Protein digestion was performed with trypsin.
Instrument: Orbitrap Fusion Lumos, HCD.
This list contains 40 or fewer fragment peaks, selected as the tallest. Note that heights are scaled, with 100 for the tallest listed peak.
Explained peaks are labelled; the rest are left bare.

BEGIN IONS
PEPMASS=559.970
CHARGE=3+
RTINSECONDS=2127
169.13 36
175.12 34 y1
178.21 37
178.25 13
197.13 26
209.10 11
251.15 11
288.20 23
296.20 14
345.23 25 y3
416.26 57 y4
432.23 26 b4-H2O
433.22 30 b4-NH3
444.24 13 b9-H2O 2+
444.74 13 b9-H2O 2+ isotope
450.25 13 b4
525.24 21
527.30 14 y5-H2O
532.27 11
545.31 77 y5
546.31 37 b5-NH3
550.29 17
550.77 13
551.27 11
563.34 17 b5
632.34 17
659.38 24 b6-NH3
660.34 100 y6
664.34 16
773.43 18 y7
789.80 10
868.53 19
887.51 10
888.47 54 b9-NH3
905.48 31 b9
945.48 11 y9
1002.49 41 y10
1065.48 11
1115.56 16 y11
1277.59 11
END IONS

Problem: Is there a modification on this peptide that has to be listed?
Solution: None to report.

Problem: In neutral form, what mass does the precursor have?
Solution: Computed: 1676.888 Da. Method: (m/z − 1.00728) × 3.

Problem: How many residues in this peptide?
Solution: Length: 16 residues.

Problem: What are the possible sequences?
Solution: QIAHILGGDLDEAAVR
Match confidence: 99%
Alternatives: nothing close

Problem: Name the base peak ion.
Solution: m/z 660.34 represents y6, namely the last 6 residues (DEAAVR), charge 1+.

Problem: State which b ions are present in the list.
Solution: b4, b5 and b9.